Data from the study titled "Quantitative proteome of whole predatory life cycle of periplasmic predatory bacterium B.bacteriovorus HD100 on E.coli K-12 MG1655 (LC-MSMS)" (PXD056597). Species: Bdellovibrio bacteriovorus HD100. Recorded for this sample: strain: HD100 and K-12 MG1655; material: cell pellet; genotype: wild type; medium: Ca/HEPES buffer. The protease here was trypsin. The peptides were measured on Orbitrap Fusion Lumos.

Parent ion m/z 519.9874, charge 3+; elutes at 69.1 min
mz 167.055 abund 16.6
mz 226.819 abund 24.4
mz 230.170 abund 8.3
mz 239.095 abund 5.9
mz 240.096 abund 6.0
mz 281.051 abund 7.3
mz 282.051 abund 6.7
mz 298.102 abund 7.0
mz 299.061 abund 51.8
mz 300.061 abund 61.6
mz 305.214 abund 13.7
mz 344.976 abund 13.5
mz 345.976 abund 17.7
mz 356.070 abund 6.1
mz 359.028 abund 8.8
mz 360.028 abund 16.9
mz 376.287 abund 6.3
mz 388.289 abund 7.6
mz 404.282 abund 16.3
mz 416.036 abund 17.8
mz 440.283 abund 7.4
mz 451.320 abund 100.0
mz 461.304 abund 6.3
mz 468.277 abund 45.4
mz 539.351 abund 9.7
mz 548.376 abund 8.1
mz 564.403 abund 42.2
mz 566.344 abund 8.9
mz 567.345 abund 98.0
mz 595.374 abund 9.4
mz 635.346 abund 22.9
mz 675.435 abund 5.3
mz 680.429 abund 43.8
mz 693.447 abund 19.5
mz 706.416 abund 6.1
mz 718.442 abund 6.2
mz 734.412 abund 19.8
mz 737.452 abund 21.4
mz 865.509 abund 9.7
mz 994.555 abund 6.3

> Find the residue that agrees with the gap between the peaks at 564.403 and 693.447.
They sit 129.044 apart, and that matches glutamate (E) (residue mass 129.043).

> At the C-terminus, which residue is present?
K (lysine).

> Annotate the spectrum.
451.320 (y1 +K[TMTpro]), 564.403 (y2 +L), 693.447 (y3 +E), 468.277 (b1 +[TMTpro]-Y), 567.345 (b2 +V), 680.429 (b3 +L), 737.452 (b4 +G), 865.509 (b5 +Q), 994.555 (b6 +E), 675.435 (y3-H2O), 440.283 (a1), 539.351 (a2), 305.214 (intact tag)

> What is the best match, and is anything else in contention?
[TMTpro]-YVLGQELK[TMTpro]
Posterior probability: 0.99

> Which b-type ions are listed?
b1, b2, b3, b4, b5 and b6.

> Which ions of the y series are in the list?
y1, y2 and y3.

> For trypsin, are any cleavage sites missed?
Missed cleavages: none.

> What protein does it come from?
histidine kinase (asgA, Q6MI65), residues 168 to 175.